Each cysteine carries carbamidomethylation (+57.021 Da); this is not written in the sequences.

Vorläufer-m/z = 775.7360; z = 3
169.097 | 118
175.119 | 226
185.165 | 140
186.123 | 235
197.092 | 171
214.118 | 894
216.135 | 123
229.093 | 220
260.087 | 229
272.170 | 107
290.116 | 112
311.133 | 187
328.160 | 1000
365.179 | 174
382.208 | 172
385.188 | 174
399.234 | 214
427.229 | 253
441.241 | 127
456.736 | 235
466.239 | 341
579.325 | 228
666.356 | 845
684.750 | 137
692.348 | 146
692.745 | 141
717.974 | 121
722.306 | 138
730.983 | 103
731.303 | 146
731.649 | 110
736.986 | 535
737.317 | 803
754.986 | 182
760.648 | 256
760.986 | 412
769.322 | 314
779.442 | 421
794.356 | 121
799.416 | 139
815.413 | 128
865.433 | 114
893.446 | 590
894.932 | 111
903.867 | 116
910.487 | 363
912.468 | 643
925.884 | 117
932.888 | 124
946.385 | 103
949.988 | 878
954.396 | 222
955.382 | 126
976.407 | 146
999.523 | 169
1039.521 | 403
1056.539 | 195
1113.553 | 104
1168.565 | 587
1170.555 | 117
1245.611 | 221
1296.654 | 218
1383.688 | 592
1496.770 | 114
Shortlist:
1) VNNVLGMTISKEEMISIYQR, probability 99%
Elemental formula: C100H169N27O32S2
Theoretical neutral mass: 2324.1868 Da
Precursor mass error: -0.3 ppm
Cleavages seen: 17 of 19
Source protein: Phenylalanine--tRNA ligase beta subunit (pheT, A0ABM5LZQ7)
Peak assignments: y1 at 175.119, y3 at 466.239, y4 at 579.325, y5 at 666.356, y6 at 779.442, y7 at 910.487, y8 at 1039.521, y9 at 1168.565, y10 at 1296.654, y11 at 1383.688, y11^2 at 692.348, y12 at 1496.770, y13^2 at 799.416, y15^2 at 893.446, y16^2 at 949.988, y17^2 at 999.523, y18^2 at 1056.539, y19^2 at 1113.553, b2 at 214.118, b3 at 328.160, b4 at 427.229, b2-17 at 197.092, b3-17 at 311.133, b16-17^2 at 865.433, a2 at 186.123, a4 at 399.234, SK internal at 216.135, NN internal at 229.093, GMT internal at 290.116, NNVL internal at 441.241

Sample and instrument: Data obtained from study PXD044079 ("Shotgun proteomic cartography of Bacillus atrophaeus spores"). The sample material stems from Bacillus atrophaeus ATCC 9372. The sample: strain: ATCC 9372; material: spores; extract: SDS-PAGE single band, trypsin digest. The protease used was trypsin. MS used: Q Exactive HF.